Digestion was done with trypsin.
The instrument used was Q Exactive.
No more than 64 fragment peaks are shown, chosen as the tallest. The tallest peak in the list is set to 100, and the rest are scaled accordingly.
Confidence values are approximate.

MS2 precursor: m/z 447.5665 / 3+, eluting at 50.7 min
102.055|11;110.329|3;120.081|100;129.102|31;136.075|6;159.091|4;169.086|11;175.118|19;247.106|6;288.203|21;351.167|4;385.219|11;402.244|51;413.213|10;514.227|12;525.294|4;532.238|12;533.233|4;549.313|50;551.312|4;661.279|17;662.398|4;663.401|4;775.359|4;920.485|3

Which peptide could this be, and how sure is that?
EYKEELFNLR, high, 99%

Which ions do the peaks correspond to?
120.081 Imm-F, 402.244 y3+, 549.313 y4+, 288.203 y2+, 175.118 y1+, 661.279 b5-H2O+, 532.238 b4-H2O+, 102.055 a1+, 385.219 y3-NH3+, 136.075 Imm-Y, 662.398 y5+, 920.485 y7+

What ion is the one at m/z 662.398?
m/z 662.398 corresponds to y5+, i.e. the last 5 residues (LFNLR), charge 1+.

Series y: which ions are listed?
y1, y2, y3, y4, y5 and y7.